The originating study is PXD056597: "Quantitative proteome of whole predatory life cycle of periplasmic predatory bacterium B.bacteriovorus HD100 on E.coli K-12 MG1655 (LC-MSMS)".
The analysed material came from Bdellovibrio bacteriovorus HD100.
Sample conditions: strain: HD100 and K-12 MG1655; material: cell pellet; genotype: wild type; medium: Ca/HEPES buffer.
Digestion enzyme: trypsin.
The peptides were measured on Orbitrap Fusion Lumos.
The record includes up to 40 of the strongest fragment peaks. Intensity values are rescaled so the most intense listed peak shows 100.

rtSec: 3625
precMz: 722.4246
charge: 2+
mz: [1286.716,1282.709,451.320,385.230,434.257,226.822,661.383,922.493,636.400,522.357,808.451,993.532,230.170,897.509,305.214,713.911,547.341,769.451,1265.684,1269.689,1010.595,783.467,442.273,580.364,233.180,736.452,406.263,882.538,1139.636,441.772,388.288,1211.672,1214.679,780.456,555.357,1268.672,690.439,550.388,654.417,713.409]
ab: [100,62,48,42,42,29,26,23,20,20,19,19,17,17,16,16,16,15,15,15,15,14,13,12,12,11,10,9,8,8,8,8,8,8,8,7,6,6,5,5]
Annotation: 451.320 (y1 +K[TMTpro]) | 522.357 (y2 +A) | 636.400 (y3 +N) | 783.467 (y4 +F) | 897.509 (y5 +N) | 1010.595 (y6 +L) | 434.257 (b1 +[TMTpro]-E) | 547.341 (b2 +L) | 661.383 (b3 +N) | 808.451 (b4 +F) | 922.493 (b5 +N) | 993.532 (b6 +A) | 406.263 (a1) | 780.456 (a4) | 713.911 (prec-NH3(2+)) | 305.214 (tag ion)
Suggested sequence: [TMTpro]-ELNFNAK[TMTpro], probability 0.99
PTMs: a TMTpro tag on the N-terminus and a TMTpro tag on K7; Monoisotopic mass: 1442.8379 Da; Explained intensity: 43%; Bonds covered: 6 of 6; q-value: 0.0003; Protein: Uncharacterized protein (Bd2683, Q6MJT5); Location: 274-280; Order not fixed by the main ion series: none